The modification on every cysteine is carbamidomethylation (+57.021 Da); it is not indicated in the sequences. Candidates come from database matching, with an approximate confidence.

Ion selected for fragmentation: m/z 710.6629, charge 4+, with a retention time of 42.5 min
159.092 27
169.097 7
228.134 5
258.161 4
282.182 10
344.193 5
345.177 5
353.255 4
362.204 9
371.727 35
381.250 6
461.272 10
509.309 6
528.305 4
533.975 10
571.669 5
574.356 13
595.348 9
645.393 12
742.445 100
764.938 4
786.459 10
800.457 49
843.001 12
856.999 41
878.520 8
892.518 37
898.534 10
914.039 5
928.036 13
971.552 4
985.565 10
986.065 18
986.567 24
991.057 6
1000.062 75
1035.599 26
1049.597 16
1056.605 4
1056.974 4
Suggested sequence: KVNVNQRRYALVSAIAASGVPALVQSK (strong)
Molecular formula: C125H215N39O36
Calculated monoisotopic mass: 2838.6192 Da
Precursor mass error: +1.2 ppm
Intensity explained: 78%
Precursor neutral mass: 2838.622 Da
Order taken from the database: K1-S13, Q25-K27
Annotation:
159.092 27 none
169.097 7 internal PA
228.134 5 internal VQ
258.161 4 none
282.182 10 internal PAL
344.193 5 y3-H2O
345.177 5 y3-NH3
353.255 4 none
362.204 9 y3
371.727 35 y7²⁺
381.250 6 internal VPAL
461.272 10 y4
509.309 6 internal PALVQ
528.305 4 none
533.975 10 b14³⁺
571.669 5 b15³⁺
574.356 13 y5
595.348 9 b16³⁺
645.393 12 y6
742.445 100 y7
764.938 4 b13²⁺
786.459 10 none
800.457 49 b14²⁺
843.001 12 none
856.999 41 b15²⁺
878.520 8 none
892.518 37 b16²⁺
898.534 10 y9
914.039 5 none
928.036 13 b17²⁺
971.552 4 b18²⁺
985.565 10 y10
986.065 18 none
986.567 24 none
991.057 6 b19-H2O²⁺
1000.062 75 b19²⁺
1035.599 26 none
1049.597 16 b20²⁺
1056.605 4 y11
1056.974 4 none

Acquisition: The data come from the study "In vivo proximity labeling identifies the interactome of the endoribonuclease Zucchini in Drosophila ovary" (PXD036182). Sample origin: Drosophila melanogaster. Conditions of this sample: material: ovary; genotype: transgenic Zucchini-TurboID; treatment: bait: Zucchini-TurboID; extract: streptavidin-enriched biotinylated peptides. Proteolytic enzyme: trypsin. Run on Orbitrap Eclipse, fragmented with HCD.